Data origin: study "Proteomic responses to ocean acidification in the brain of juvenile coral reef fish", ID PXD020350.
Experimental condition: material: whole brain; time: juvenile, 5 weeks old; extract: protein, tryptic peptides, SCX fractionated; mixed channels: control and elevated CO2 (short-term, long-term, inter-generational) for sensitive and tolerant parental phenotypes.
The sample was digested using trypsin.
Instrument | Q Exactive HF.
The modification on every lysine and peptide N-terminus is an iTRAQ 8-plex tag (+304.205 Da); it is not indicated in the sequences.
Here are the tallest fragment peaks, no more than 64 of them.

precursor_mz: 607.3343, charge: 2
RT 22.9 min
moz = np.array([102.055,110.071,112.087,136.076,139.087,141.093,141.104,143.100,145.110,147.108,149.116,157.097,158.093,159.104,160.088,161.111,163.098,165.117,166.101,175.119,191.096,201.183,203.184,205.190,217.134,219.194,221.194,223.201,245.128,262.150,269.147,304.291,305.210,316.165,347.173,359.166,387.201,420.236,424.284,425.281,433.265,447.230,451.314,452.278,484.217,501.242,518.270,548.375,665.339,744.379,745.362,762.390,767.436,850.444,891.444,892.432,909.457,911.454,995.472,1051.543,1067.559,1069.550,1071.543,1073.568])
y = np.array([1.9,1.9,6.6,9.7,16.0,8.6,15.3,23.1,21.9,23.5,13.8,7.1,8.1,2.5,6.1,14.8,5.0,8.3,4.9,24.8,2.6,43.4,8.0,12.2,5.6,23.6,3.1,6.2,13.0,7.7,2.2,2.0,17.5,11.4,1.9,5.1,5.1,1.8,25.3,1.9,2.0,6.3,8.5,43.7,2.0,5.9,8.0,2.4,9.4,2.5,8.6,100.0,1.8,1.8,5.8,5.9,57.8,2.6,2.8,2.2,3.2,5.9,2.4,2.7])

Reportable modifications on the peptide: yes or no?
No modifications to list.

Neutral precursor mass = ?
Using (m/z − 1.00728) × 2, the mass is 1212.654 Da.

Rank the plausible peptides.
{"FPFAANSR": "almost certain, 99%"}

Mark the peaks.
175.119 -> y1 +R; 262.150 -> y2 +S; 447.230 -> y4 +AN; 518.270 -> y5 +A; 665.339 -> y6 +F; 762.390 -> y7 +P; 452.278 -> b1 +F; 767.436 -> b4 +PFA; 158.093 -> y1-NH3; 245.128 -> y2-NH3; 359.166 -> y3-NH3; 501.242 -> y5-NH3; 744.379 -> y7-H2O; 745.362 -> y7-NH3; 424.284 -> a1; 316.165 -> int(PFA); 387.201 -> int(PFAA); 112.087 -> immonium R-NH3; 305.210 -> tag ion